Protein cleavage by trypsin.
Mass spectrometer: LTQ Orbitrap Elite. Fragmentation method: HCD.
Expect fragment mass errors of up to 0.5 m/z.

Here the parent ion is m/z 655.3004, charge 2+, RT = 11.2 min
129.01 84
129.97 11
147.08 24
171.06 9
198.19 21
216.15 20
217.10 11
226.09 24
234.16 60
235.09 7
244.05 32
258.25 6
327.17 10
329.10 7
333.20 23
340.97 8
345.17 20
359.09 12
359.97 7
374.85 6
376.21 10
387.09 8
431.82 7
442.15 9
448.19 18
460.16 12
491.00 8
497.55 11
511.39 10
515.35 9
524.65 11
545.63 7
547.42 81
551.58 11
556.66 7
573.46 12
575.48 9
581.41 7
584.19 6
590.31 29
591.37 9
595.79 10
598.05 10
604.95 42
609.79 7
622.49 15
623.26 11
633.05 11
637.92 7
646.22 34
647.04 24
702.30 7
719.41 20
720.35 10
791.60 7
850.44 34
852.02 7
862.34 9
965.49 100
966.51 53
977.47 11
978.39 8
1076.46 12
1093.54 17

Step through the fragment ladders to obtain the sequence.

The 2+ precursor ion, m/z 655.3004, has neutral mass 1308.586 Da.

Take water plus a proton (19.018) as the start and read the y series from the C-terminus:
y1 147.08: +128.06 = K/Q
y2 234.16: +87.08 = S
y3 333.20: +99.04 = V
y4 448.19: +114.99 = D
y6 590.31: +142.12 = a mass that would fit A + A
y7 719.41: +129.10 = E
y8 850.44: +131.03 = M
y9 965.49: +115.05 = D
y10 1093.54: +128.05 = K/Q
Mass difference, last y ion to MH+: 216.05 = a gap that could be C + L/I, or D + T, or E + S

Here is the b series, read from the N-terminus and starting from a proton (1.007):
b ion 345.17: +344.16 = a gap (residues unknown)
b ion 460.16: +114.99 = D
b ion 862.34: +402.18 = a gap (residues unknown)
b ion 977.47: +115.13 = D
b ion 1076.46: +98.99 = V
The gap from the last b ion to the whole peptide (MH+, less water) is 215.12, which corresponds to a gap that could be K/Q + S, or N + T

These singly charged ions give only part of the sequence: <gap 216.05>(K/Q)DME<gap 142.12>DVS(K/Q).

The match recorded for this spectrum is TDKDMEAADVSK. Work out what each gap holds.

216.05: TD, 216.075 by calculation
142.12: AA, 142.074 by calculation
Its calculated mass is 1308.587 Da, and the precursor gives 1308.586.

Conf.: 0.99
Assignments: 965.49 = y9, 129.01 = y1-H2O, 547.42 = y10^2, 234.16 = y2, 966.51 = y9 iso1, 604.95 = y11^2, 850.44 = y8, 646.22 = precursor-H2O^2, 590.31 = y6, 147.08 = y1, 333.20 = y3, 216.15 = y2-H2O, 345.17 = b3, 719.41 = y7, 448.19 = y4, 1093.54 = y10, 460.16 = b4, 1076.46 = b10, 977.47 = b9, 327.17 = b3-H2O, 862.34 = b8, 442.15 = b4-H2O, 978.39 = b9 iso1, 431.82 = b8^2